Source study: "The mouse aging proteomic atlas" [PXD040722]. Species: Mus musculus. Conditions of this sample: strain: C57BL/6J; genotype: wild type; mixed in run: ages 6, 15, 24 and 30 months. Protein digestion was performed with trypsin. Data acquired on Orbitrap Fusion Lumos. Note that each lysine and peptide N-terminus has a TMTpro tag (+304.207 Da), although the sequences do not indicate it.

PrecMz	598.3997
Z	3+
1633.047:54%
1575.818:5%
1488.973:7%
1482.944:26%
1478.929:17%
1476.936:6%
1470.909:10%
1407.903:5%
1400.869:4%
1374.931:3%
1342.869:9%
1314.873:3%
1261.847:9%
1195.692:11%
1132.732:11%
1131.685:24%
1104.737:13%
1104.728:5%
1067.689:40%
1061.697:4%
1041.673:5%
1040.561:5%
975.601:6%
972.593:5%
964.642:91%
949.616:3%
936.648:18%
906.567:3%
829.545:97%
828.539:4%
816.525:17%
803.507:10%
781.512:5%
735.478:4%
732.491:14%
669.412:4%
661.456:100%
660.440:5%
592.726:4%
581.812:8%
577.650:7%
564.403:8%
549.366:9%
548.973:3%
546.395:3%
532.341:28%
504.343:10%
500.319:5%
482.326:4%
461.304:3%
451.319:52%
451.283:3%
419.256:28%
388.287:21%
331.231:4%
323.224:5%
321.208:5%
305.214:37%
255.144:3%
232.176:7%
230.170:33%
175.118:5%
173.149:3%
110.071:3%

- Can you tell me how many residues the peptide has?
  8 residues in total.

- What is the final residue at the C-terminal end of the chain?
  It is lysine (K).

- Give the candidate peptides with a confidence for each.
  NLKPAPIK (confident, 99%)

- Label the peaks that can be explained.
  y1+: 451.319
y2+: 564.403
y3+: 661.456
y3++: 331.231
y4+: 732.491
y5+: 829.545
y6+: 1261.847
y7+: 1374.931
b1+: 419.256
b2+: 532.341
b3+: 964.642
b4+: 1061.697
b5+: 1132.732
b7+: 1342.869
y2-H2O+: 546.395
a2+: 504.343
a3+: 936.648
a5+: 1104.737
a7+: 1314.873
prec-NH3+++: 592.726
tag ion: 305.214

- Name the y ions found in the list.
  y1, y2, y3, y4, y5, y6 and y7.